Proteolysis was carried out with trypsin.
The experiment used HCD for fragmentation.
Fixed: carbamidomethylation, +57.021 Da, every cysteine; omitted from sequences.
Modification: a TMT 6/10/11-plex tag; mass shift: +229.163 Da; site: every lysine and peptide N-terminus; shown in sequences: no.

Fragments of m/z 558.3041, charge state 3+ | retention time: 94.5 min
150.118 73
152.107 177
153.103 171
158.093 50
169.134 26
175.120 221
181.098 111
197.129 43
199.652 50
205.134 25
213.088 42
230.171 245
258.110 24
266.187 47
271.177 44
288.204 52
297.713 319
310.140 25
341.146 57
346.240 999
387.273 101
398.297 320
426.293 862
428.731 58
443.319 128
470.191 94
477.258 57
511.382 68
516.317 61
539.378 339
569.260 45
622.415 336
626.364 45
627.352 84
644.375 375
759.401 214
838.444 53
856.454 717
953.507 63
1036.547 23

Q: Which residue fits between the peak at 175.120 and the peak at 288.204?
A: The observed gap, 113.084, agrees with the residue mass of leucine or isoleucine (L/I), 113.084.

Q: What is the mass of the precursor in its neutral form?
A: The m/z less the proton mass (1.00728), all multiplied by 3, is 1671.890 Da.

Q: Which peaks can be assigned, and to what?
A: y1-NH3 at 158.093, y1 at 175.120, PD internal at 213.088, whole tag at 230.171, QE internal at 258.110, y2-NH3 at 271.177, y2 at 288.204, PPD internal at 310.140, PDQ internal at 341.146, y3 at 387.273, a2 at 398.297, b2 at 426.293, y7 2+ at 428.731, PDQE internal at 470.191, y8 2+ at 477.258, a3 at 511.382, y4 at 516.317, b3 at 539.378, PDQEV internal at 569.260, b4-H3PO4 at 622.415, y5-H2O at 626.364, y5-NH3 at 627.352, y5 at 644.375, y6 at 759.401, y7-H2O at 838.444, y7 at 856.454, y8 at 953.507, y9-H3PO4 at 1036.547

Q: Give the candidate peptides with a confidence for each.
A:
1. PVLT[+79.9663]PPDQEVIR | 99%

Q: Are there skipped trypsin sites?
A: No site was missed.